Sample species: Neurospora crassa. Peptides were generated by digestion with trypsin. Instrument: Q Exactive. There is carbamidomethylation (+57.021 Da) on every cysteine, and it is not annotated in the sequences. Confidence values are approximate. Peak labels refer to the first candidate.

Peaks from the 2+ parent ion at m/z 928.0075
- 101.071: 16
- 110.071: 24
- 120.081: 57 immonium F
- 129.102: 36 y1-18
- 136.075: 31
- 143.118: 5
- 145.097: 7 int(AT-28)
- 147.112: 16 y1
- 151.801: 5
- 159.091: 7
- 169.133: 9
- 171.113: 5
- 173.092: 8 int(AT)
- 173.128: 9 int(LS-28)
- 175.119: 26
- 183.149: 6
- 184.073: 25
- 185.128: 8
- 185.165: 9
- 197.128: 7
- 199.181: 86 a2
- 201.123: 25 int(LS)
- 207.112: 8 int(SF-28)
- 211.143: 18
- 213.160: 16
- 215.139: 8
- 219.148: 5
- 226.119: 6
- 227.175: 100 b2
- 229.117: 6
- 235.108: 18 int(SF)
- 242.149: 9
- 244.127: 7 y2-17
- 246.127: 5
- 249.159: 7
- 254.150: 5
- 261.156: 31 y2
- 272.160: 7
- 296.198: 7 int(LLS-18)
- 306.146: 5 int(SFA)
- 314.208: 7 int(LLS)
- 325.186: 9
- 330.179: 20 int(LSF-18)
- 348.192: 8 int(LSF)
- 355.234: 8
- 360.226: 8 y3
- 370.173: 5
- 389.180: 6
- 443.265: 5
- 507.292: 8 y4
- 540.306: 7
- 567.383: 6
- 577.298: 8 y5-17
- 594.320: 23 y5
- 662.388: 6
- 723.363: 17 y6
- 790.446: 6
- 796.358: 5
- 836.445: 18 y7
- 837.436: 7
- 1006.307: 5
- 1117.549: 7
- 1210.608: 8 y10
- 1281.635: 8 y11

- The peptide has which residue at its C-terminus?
  It is lysine (K).

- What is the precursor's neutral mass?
  In daltons, 1854.000, from (m/z − 1.00728) × 2.

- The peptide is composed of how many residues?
  The peptide is 16 residues long.

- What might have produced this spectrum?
  LLLSFATCILESFVNK
How sure: 0.98

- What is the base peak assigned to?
  What appears at m/z 227.175 is b2, namely the first 2 residues (LL), charge 1+.

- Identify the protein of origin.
  DUF1760-domain-containing protein (NCU00295, Q7RZR9), residues 224 to 239.

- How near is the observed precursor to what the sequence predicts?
  The error is +2.3 ppm, given a calculated m/z of 928.0053.

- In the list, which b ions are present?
  b2.